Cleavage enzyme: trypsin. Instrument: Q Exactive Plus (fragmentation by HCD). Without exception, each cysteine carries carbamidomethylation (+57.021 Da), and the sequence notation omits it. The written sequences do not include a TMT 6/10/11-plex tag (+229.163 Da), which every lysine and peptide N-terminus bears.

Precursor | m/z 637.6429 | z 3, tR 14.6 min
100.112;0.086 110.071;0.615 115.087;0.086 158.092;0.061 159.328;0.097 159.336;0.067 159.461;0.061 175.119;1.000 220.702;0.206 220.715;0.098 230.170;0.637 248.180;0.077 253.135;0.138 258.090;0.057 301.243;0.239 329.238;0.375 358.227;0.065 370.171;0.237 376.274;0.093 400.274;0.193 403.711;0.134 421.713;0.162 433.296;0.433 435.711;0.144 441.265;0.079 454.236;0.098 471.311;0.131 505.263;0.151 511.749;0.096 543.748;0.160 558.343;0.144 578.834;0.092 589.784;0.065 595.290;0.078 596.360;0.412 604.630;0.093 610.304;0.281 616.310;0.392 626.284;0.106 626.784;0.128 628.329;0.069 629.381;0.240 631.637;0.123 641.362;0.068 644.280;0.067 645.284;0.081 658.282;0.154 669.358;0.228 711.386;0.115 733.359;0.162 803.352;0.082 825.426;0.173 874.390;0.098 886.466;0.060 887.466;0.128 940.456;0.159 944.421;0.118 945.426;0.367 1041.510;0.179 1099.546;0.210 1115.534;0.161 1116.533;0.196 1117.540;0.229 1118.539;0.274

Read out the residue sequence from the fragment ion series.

Neutral precursor mass: 1909.907 Da, from m/z 637.6429 at charge 3+.

y ladder from the C-terminus, baseline water + proton = 19.018:
y1 376.274: +357.256 = K(+229.16)
y2 433.296: +57.022 = G
y3 596.360: +163.064 = Y
y4 711.386: +115.026 = D
y5 825.426: +114.040 = N
y6 940.456: +115.030 = D
y7 1041.510: +101.054 = T
Gap between the last y ion and the whole peptide (MH+): 869.40 = a gap of unknown composition

In the b series, reading runs from the N-terminus and begins at a proton (1.007):
b1 358.227: +357.220 = Q with the terminal +229.16
b2 505.263: +147.036 = M(+15.99)
b4 733.359: +228.096 = a gap that fits D + L/I, or E + V, or M + P, or N + N (order open)

b 733.359 plus y 1041.510 differs from the neutral mass plus two protons by 137.05 = H

Combined: QM(ox)[228.096]HTDNDYGK. These steps give only the mass of each gap.

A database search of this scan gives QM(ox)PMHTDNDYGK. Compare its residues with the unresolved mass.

- PM: calculated 228.093, observed 228.096
Peptide mass: 1909.907 Da (calculated).

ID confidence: near certain
Peak annotations:
  230.170 cleaved tag
  110.071 immonium H
  433.296 y2
  596.360 y3
  616.310 prec-CH4SO+++
  669.358 b4-CH4SO
  1041.510 y7
  825.426 y5
  733.359 b4
  543.748 b7++
  940.456 y6
  658.282 b9++
  505.263 b2
  435.711 b5++
  631.637 prec-H2O+++
  711.386 y4
  376.274 y1
  441.265 b2-CH4SO
  358.227 b1
  589.784 y8++